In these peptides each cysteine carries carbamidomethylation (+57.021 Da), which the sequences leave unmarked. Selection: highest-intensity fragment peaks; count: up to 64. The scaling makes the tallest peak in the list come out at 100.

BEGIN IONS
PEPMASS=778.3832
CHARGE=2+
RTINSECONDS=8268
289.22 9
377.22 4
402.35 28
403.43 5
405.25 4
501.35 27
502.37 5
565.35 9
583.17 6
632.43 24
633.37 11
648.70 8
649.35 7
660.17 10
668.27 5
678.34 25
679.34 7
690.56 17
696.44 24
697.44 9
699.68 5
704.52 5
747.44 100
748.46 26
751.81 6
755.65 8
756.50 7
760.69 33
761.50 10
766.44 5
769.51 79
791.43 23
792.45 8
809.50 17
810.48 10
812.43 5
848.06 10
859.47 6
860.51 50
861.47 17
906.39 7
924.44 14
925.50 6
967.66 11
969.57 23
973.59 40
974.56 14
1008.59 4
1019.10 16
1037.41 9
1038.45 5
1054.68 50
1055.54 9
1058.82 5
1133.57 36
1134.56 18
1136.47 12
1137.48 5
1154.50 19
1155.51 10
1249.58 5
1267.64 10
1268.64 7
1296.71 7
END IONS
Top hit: TGTYCLIDMVLNR
Conf.: 0.99
Modified residues: only the fixed ones; Theoretical neutral mass: 1554.7534 Da; Share of listed intensity explained: 76%; Bonds covered: 9 of 12; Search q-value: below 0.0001; Order not fixed by the main ion series: T1-T3, N12-R13
Fragment assignments:
* 289.22 = y2
* 402.35 = y3
* 403.43 = y3 iso1
* 405.25 = b4-H2O
* 501.35 = y4
* 502.37 = y4 iso1
* 565.35 = b5-H2O
* 583.17 = b5
* 632.43 = y5
* 633.37 = y5 iso1
* 668.27 = a6
* 678.34 = b6-H2O
* 690.56 = y11-H2O(2+)
* 696.44 = b6
* 697.44 = b6 iso1
* 747.44 = y6
* 748.46 = y6 iso1
* 769.51 = precursor-H2O(2+)
* 791.43 = b7-H2O
* 792.45 = b7-H2O iso1
* 809.50 = b7
* 810.48 = b7 iso1
* 860.51 = y7
* 861.47 = y7 iso1
* 906.39 = b8-H2O
* 924.44 = b8
* 925.50 = b8 iso1
* 973.59 = y8
* 974.56 = y8 iso1
* 1037.41 = b9-H2O
* 1038.45 = b9-H2O iso1
* 1055.54 = b9
* 1133.57 = y9
* 1134.56 = y9 iso1
* 1136.47 = b10-H2O
* 1137.48 = b10-H2O iso1
* 1154.50 = b10
* 1155.51 = b10 iso1
* 1249.58 = b11-H2O
* 1267.64 = b11
* 1268.64 = b11 iso1
* 1296.71 = y10

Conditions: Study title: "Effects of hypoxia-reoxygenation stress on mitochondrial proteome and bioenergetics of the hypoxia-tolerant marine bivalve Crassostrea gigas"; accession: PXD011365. Sample origin: Magallana gigas. The sample: material: gill mitochondria; extract: phosphoprotein-enriched mitochondrial proteins. The proteins underwent trypsin digestion. The fragmentation method was CID. The fragment scans are low resolution (about ±0.5 m/z).